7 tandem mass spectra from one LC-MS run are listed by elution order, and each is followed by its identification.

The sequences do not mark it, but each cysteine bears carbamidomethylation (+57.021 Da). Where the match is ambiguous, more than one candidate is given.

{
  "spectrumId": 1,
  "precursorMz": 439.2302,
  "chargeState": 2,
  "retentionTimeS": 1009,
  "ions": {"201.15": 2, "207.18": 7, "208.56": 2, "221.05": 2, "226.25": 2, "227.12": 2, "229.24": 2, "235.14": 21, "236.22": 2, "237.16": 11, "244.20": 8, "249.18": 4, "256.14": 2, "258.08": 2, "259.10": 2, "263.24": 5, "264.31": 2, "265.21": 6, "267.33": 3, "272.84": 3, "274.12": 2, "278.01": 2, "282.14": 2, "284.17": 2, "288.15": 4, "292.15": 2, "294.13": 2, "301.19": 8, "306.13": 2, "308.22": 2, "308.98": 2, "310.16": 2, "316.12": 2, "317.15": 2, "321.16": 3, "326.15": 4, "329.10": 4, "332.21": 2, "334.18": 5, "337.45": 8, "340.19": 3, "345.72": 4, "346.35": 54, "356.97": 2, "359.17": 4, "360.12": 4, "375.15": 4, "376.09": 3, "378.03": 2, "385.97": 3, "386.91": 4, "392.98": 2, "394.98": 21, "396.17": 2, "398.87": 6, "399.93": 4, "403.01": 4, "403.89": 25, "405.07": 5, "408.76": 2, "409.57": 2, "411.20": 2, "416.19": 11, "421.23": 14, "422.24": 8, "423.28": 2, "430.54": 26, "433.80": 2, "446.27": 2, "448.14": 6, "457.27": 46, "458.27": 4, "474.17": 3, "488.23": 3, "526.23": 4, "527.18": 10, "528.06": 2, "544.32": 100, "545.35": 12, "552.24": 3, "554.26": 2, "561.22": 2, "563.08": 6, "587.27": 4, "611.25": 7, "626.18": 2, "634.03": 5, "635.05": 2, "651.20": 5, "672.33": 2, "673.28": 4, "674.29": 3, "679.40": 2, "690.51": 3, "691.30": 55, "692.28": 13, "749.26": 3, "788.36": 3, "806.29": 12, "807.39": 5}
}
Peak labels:
544.32: y5
691.30: y6
346.35: y6(2+)
457.27: y4
430.54: precursor-H2O(2+)
403.89: y7(2+)
394.98: y7-H2O(2+)
421.23: b4
692.28: y6 13C
545.35: y5 13C
806.29: y7
527.18: y5-NH3
244.20: y2
337.45: y6-H2O(2+)
807.39: y7 13C
334.18: b3
458.27: y4 13C
788.36: y7-H2O
528.06: y5-NH3 13C
306.13: a3
316.12: b3-H2O
Best hit: ADFSGRPK (0.99)
Mods: none | Intensity explained: 60% | Cleavages seen: 5 of 7 | From protein: GTP pyrophosphokinase (relA, O54408)

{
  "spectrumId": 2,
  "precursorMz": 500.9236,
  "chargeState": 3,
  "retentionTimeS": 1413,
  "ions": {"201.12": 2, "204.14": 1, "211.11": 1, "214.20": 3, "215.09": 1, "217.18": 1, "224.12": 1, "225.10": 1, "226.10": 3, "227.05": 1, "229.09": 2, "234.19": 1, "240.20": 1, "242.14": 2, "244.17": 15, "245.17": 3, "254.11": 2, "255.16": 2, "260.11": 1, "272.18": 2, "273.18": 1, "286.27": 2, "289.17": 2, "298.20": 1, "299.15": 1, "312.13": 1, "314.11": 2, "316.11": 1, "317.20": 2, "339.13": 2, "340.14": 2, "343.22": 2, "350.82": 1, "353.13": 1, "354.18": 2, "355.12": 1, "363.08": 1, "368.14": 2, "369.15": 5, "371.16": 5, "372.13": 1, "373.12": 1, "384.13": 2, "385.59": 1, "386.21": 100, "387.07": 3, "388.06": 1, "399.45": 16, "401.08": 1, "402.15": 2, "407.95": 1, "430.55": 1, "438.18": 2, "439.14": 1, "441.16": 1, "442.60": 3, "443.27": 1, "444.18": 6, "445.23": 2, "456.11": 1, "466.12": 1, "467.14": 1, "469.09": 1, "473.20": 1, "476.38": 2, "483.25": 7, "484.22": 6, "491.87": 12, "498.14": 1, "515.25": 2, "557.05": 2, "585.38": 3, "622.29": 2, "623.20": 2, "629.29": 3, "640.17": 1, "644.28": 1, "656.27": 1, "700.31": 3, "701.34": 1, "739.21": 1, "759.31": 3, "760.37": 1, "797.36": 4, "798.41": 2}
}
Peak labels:
399.45: y8(2+)
444.18: y4
797.36: y8
442.60: y9(2+)
585.38: y12(2+)
700.31: y7
629.29: y6
798.41: y8 13C
445.23: y4 13C
701.34: y7 13C
Best hit: ESDGLDSPAGKPLSK (0.99)
Mods: none | Intensity explained: 14% | Cleavages seen: 6 of 14 | From protein: Polyketide synthase PksM (pksM, P40872)

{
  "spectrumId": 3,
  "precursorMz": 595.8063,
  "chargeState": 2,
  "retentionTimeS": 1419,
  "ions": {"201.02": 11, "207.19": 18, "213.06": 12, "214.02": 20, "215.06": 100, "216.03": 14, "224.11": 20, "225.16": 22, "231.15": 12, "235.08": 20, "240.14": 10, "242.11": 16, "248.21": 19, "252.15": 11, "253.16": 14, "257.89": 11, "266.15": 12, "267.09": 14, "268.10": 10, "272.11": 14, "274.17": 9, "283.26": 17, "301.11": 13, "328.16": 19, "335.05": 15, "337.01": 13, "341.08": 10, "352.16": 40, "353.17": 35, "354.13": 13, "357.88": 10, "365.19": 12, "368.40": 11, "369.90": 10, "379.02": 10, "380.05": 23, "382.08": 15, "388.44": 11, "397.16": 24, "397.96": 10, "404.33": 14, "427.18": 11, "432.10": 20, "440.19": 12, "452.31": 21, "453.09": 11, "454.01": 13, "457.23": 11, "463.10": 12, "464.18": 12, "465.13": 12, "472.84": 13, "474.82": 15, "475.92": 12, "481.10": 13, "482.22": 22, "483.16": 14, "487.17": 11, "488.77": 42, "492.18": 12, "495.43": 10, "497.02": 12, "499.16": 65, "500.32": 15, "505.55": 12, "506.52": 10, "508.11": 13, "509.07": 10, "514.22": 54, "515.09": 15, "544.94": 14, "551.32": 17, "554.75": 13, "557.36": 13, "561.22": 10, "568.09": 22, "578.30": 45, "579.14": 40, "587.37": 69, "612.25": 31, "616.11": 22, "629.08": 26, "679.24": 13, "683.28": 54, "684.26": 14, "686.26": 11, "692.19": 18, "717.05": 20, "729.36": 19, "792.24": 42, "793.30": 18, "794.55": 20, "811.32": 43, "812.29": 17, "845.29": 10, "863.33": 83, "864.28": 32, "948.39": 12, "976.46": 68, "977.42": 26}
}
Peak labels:
215.06: b2
863.33: y7
976.46: y8
514.22: y4
488.77: y8(2+)
792.24: y6
864.28: y7 13C
977.42: y8 13C
248.21: y2
328.16: b3
793.30: y6 13C
515.09: y4 13C
845.29: y7-H2O
Best hit: TLIAYDHETK (0.99)
Mods: none | Intensity explained: 26% | Cleavages seen: 5 of 9 | From protein: Anthranilate synthase component 1 (trpE, P03963)

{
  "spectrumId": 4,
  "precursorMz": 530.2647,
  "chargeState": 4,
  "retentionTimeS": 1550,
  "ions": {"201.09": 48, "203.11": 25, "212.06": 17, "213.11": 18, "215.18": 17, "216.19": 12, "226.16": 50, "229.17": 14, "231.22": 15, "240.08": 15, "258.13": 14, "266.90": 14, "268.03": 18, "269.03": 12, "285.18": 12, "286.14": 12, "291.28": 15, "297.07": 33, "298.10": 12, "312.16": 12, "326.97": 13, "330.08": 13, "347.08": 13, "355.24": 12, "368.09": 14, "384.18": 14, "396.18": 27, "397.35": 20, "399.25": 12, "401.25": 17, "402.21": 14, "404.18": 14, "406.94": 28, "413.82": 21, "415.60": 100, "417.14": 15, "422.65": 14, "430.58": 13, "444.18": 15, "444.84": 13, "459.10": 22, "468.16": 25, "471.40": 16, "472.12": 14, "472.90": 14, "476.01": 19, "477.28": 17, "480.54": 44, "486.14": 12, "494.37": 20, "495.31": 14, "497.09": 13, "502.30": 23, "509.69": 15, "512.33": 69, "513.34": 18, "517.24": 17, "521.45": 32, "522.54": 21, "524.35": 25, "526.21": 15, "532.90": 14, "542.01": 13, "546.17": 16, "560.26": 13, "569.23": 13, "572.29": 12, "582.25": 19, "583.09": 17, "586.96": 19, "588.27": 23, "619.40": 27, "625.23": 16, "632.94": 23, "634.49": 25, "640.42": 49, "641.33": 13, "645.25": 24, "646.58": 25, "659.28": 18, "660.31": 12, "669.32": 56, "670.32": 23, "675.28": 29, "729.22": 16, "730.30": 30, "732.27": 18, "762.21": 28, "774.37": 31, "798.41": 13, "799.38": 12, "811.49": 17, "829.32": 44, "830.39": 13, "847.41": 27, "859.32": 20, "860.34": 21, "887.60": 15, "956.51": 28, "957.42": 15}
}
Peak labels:
669.32: y6
640.42: y17(3+)
201.09: b2
670.32: y6 13C
632.94: y11(2+)
811.49: y14(2+)
532.90: y9(2+)
347.08: y3
497.09: b5
798.41: y7
572.29: y5
Best hit: AEPQAVEETVEHEPPKAEK (0.99)
Mods: none | Intensity explained: 13% | Cleavages seen: 8 of 18 | From protein: Spore coat protein O (cotO, O31622)

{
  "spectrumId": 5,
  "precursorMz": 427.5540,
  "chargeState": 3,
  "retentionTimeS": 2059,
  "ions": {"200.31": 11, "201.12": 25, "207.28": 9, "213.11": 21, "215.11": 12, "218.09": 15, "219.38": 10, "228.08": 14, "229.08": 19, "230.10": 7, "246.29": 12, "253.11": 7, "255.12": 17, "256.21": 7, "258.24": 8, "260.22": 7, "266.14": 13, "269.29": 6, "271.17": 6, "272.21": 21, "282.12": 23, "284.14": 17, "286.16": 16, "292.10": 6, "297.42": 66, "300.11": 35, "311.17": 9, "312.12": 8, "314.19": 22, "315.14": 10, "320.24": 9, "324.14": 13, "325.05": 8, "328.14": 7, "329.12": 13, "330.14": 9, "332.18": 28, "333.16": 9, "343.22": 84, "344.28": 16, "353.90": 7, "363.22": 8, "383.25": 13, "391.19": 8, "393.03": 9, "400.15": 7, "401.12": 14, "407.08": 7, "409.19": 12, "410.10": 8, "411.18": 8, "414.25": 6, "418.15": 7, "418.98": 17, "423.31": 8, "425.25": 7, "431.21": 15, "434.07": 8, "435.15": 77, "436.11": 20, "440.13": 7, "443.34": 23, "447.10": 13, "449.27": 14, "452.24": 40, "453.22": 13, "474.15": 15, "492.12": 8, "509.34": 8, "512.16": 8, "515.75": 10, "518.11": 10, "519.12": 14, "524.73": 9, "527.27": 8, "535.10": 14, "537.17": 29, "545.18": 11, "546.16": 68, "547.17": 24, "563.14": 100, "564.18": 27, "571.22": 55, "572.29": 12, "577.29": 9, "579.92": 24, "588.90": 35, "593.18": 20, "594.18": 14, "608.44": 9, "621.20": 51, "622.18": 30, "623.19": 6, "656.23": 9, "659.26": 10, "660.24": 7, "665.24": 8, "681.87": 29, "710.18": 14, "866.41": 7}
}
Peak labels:
563.14: b4 or y9(2+)
343.22: y3
435.15: b3
546.16: b4-NH3
571.22: y5
547.17: b4-NH3 13C
436.11: b3 13C
286.16: y5(2+)
474.15: y4
710.18: b5
246.29: y2
572.29: y5 13C
545.18: b4-H2O
320.24: b2
418.15: b3-NH3
407.08: a3
292.10: a2
Best hit: RYDQFPMPVK (0.99)
Mods: none | Intensity explained: 31% | Cleavages seen: 6 of 9 | From protein: Phenolic acid decarboxylase (bsdC, P94405)

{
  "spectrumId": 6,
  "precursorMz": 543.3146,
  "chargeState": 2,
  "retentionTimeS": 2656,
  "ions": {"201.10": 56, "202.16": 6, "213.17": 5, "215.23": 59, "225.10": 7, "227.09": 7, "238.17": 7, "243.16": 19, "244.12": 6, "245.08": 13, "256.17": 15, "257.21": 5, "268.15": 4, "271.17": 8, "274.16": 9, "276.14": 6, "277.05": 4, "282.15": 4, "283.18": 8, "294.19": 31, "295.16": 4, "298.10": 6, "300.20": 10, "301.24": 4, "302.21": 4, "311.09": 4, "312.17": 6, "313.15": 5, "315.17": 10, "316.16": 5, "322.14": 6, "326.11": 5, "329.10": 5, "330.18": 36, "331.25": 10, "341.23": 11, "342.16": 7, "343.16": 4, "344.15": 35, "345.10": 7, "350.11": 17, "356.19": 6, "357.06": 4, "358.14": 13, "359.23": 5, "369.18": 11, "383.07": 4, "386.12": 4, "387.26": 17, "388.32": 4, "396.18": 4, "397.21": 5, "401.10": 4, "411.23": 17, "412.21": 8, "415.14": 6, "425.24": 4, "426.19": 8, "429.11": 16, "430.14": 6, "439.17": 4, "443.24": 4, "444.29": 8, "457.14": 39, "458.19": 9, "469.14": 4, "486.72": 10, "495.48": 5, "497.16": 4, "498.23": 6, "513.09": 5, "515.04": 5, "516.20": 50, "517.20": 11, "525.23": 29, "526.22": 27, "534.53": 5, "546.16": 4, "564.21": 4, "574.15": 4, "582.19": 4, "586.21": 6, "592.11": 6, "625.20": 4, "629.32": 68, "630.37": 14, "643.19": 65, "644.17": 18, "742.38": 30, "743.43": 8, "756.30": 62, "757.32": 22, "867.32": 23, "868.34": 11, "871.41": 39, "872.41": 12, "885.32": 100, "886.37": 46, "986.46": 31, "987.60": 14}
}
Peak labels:
629.32: y5
516.20: y4
457.14: b4
871.41: y7
344.15: b3
986.46: y8
742.38: y6
387.26: y3
429.11: a4
256.17: y2-H2O
987.60: y8 13C
630.37: y5 13C
872.41: y7 13C
517.20: y4 13C
369.18: y3-H2O
315.17: y5(2+)
458.19: b4 13C
274.16: y2
743.43: y6 13C
498.23: y4-H2O
326.11: b3-H2O
439.17: b4-H2O
388.32: y3 13C
Best hit: VDELIEIVR (0.99)
Mods: none | Intensity explained: 31% | Cleavages seen: 7 of 8 | From protein: Aliphatic sulfonates import ATP-binding protein SsuB (ssuB, P97027)

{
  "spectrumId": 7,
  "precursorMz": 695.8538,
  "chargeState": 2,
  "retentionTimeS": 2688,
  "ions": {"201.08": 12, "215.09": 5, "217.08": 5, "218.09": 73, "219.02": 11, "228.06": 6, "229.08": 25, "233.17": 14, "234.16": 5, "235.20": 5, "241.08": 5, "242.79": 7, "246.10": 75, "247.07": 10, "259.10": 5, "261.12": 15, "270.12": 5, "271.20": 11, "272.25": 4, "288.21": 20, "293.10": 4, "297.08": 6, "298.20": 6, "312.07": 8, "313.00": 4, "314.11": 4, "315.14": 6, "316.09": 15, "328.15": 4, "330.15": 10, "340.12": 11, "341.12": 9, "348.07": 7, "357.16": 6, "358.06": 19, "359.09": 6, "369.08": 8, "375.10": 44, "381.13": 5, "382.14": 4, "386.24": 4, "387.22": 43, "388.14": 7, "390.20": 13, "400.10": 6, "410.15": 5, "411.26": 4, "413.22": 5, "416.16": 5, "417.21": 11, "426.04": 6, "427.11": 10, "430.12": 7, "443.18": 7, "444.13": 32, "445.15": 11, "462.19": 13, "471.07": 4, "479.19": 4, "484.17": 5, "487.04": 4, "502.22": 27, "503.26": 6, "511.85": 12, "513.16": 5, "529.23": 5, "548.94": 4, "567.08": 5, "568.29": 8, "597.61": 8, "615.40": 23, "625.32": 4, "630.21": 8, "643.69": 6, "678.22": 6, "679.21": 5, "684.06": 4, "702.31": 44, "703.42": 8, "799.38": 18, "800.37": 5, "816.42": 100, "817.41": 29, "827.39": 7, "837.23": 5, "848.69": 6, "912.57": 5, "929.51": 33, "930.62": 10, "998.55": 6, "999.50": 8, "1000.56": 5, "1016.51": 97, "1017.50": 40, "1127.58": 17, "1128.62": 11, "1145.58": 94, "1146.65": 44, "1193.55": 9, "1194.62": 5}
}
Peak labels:
816.42: y7
1016.51: y9
1145.58: y10
246.10: b2
218.09: a2
1146.65: y10 13C
702.31: y6
375.10: b3
387.22: y3
1017.50: y9 13C
929.51: y8
444.13: b4-H2O
817.41: y7 13C
502.22: y4
229.08: b2-NH3
615.40: y5
288.21: y2
358.06: b3-NH3
799.38: y7-NH3
1127.58: y10-H2O
462.19: b4
1128.62: y10-H2O 13C
271.20: y2-NH3
930.62: y8 13C
703.42: y6 13C
999.50: y9-NH3
388.14: y3 13C
228.06: b2-H2O
503.26: y4 13C
357.16: b3-H2O
998.55: y9-H2O
359.09: b3-NH3 13C
270.12: y2-H2O
800.37: y7-NH3 13C
1000.56: y9-NH3 13C
912.57: y8-NH3
Best hit: NMESINSLDVLR (0.99)
Mods: none | Intensity explained: 70% | Cleavages seen: 9 of 11 | From protein: ATP-dependent protease PrkA (prkA, P39134)

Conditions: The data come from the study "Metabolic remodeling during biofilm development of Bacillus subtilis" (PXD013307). Sampled organism(s): Bacillus subtilis subsp. subtilis NCIB 3610 = ATCC 6051 = DSM 10. Time-resolved study of metabolic remodeling during pellicle biofilm development in Bacillus subtilis, combining metabolomics, transcriptomics and proteomics. Biofilm cells were sampled at time points from 8 to 32 hours of growth; these runs are proteomic analyses of late biofilm time points. The sample: strain: NCIB 3610; material: pellicle biofilm cells; time: 28 h. Cleaved with trypsin. Fragmentation type: HCD. MS2 resolution: low (0.5 m/z tolerance).